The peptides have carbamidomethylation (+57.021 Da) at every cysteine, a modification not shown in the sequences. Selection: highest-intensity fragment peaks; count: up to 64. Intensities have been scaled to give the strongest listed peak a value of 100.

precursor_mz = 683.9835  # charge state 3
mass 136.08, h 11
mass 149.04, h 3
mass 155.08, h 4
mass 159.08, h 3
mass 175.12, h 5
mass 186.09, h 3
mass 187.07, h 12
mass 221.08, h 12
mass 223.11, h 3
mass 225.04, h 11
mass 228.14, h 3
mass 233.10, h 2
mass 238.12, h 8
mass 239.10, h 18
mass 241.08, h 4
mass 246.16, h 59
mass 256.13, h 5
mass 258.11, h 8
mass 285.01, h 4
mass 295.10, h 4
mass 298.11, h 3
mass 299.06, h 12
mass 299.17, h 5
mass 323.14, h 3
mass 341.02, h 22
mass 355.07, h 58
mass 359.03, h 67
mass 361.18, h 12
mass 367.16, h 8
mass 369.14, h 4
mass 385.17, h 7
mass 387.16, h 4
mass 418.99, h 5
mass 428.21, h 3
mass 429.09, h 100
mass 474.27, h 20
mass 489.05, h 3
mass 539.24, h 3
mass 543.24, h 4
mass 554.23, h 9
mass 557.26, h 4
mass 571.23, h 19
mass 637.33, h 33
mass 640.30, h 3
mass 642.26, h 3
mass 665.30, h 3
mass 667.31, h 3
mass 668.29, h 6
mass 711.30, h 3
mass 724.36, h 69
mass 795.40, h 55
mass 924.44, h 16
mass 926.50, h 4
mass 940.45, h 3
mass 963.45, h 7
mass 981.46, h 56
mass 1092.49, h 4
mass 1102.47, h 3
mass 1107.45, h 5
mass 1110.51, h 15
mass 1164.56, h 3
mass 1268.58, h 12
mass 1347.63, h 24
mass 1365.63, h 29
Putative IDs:
  LGQEEGAPGTEGEASYLDAR	0.99
Formula: C85H132N24O35
Monoisotopic mass: 2048.9287 Da
Error: -0.0 ppm
Share of listed intensity explained: 56%
Backbone bonds with an ion: 14 of 19
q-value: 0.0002
Residues whose order the peaks leave open: L1-Q3, E5-A7, G9-T10
Assignments: [(724.36, "y_6+"), (246.16, "y_2+"), (981.46, "y_9+"), (795.40, "y_7+"), (637.33, "y_5+"), (1365.63, "y_13+"), (1347.63, "y_13-H2O+"), (474.27, "y_4+"), (571.23, "PGTEGE internal"), (924.44, "y_8+"), (1110.51, "y_10+"), (187.07, "EG internal"), (1268.58, "y_12+"), (361.18, "y_3+"), (136.08, "imm. Y"), (258.11, "QE internal"), (238.12, "PGT-H2O internal"), (963.45, "y_9-H2O+"), (668.29, "b_7-NH3+"), (256.13, "PGT internal"), (299.17, "b_3+"), (175.12, "y_1+"), (1092.49, "y_10-H2O+"), (155.08, "PG internal"), (159.08, "GT internal"), (428.21, "b_4+"), (667.31, "b_7-H2O+"), (940.45, "b_10+"), (539.24, "b_5-H2O+"), (186.09, "GQ internal")]

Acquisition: The study covers Spodoptera frugiperda and Trichoplusia ni. Sample details: strain: High Five; material: cells; extract: tryptic peptides, high pH reversed-phase prefractionated; method: MaxQuant Andromeda peak list, HCD FTMS. Protein digestion was performed with trypsin. These are deconvoluted peaks, so an ion of higher charge, the precursor included, can appear at its 1+ m/z.